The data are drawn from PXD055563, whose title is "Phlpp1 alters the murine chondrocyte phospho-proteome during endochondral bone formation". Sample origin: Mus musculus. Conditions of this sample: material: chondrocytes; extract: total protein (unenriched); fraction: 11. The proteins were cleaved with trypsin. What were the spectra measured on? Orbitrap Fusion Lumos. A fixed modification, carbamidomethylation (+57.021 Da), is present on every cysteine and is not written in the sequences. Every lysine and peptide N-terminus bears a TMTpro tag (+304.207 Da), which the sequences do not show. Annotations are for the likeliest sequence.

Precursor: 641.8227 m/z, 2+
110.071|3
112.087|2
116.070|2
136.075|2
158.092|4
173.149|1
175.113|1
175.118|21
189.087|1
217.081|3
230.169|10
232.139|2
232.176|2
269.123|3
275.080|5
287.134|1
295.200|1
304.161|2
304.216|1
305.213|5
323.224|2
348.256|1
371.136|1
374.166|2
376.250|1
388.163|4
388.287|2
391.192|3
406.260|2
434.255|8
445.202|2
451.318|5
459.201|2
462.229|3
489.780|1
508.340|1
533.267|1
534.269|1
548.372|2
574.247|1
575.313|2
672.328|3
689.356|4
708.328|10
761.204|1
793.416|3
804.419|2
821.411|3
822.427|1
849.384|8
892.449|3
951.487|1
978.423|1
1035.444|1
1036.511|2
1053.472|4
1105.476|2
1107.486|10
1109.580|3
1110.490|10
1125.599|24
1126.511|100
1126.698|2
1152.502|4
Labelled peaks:
m/z 175.118: y1
m/z 304.161: y2
m/z 391.192: y3
m/z 462.229: y4
m/z 575.313: y5
m/z 689.356: y6
m/z 849.384: y7
m/z 434.255: b1
m/z 708.328: b3
m/z 821.411: b4
m/z 892.449: b5
m/z 158.092: y1-NH3
m/z 287.134: y2-NH3
m/z 374.166: y3-NH3
m/z 445.202: y4-NH3
m/z 672.328: y6-NH3
m/z 406.260: a1
m/z 793.416: a4
m/z 388.163: internal CNL
m/z 459.201: internal CNLA
m/z 112.087: immonium R-NH3
m/z 305.213: intact tag
Matches:
  ECNLASER: 0.99
Modifications: only the fixed ones | Explained intensity: 30% | Cleavages seen: 7 of 7 | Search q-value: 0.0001 | From protein: DNA helicase B (Helb, Q6NVF4) | Position in protein: 128-135 | Observed mass: 1281.631 Da | Residues whose order the peaks leave open: none